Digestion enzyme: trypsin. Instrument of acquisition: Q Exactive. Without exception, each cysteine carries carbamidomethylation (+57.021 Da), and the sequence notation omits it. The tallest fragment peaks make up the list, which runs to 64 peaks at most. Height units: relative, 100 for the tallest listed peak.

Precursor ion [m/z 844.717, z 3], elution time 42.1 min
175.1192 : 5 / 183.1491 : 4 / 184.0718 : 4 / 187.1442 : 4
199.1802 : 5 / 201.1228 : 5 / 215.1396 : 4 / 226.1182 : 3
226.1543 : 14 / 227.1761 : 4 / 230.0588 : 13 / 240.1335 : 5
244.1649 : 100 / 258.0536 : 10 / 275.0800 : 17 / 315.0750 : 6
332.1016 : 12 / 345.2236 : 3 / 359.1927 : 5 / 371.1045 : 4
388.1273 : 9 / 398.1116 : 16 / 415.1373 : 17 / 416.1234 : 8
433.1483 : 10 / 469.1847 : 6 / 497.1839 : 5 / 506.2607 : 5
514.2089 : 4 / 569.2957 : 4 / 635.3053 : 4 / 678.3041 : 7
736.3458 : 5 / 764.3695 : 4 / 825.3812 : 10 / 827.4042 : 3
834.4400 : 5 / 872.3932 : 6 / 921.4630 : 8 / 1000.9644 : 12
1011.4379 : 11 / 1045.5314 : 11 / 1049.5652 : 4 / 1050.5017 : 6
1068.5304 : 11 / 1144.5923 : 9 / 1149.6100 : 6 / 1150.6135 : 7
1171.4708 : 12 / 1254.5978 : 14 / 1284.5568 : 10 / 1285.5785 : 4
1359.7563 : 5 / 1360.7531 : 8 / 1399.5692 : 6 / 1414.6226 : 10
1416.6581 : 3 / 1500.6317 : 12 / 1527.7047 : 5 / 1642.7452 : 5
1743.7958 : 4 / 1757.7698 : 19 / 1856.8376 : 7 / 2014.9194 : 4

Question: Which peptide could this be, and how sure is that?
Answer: CNGTVGSITDLCGEFGKTEFDPK
ID confidence: 0.99

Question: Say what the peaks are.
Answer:
187.1442,internal-IT-CO
201.1228,internal-TV
215.1396,internal-IT
226.1543,y2-H2O
244.1649,y2
258.0536,b2-NH3
275.0800,b2
315.0750,b3-NH3
332.1016,b3
359.1927,y3
415.1373,b4-H2O
416.1234,b4-NH3
433.1483,b4
506.2607,y4
514.2089,b5-H2O
635.3053,y5
736.3458,y6
764.3695,y13(2+)
872.3932,y15(2+)
921.4630,y8
1000.9644,y18(2+)
1050.5017,y19(2+)
1068.5304,y9
1254.5978,y11
1414.6226,y12
1527.7047,y13
1642.7452,y14
1743.7958,y15
1856.8376,y16